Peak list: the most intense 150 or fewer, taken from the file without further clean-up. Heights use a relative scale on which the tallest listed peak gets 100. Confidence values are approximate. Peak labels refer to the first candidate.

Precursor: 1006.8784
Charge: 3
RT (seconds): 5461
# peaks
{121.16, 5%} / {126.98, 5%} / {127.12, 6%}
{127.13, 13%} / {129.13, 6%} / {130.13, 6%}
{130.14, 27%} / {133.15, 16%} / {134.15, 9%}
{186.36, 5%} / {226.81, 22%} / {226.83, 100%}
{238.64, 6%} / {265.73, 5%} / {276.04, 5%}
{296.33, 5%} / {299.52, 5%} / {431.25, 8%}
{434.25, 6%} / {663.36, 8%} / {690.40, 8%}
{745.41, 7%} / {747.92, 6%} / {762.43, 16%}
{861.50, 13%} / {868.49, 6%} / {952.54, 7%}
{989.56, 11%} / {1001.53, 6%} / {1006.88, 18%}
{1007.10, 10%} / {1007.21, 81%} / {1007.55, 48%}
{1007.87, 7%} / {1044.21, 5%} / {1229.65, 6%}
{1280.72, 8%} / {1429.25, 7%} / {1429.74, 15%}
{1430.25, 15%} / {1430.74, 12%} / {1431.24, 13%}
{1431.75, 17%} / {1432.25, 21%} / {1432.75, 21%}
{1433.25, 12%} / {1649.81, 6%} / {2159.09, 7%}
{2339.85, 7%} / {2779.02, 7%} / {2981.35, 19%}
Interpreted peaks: {"1280.72": "y9", "690.40": "y10^2", "747.92": "y11^2", "868.49": "y13^2", "434.25": "b1", "663.36": "b4", "762.43": "b5", "861.50": "b6", "989.56": "b7", "1006.88": "p^3", "127.12": "tag reporter", "127.13": "tag reporter", "129.13": "tag reporter", "130.13": "tag reporter", "130.14": "tag reporter", "133.15": "tag reporter", "134.15": "tag reporter"}
Rank 1: (tmtpro)-EGATVVQMYLQDVTASMSRPVK(tmtpro) (probable)
Mods: a TMTpro tag on the N-terminus and a TMTpro tag on K22; Monoisotopic mass: 3017.6175 Da; Mass error: -1.4 ppm; Bond coverage: 9 of 21; Observed mass: 3017.613 Da

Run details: enzyme=trypsin. The spectra were recorded on Orbitrap Fusion Lumos.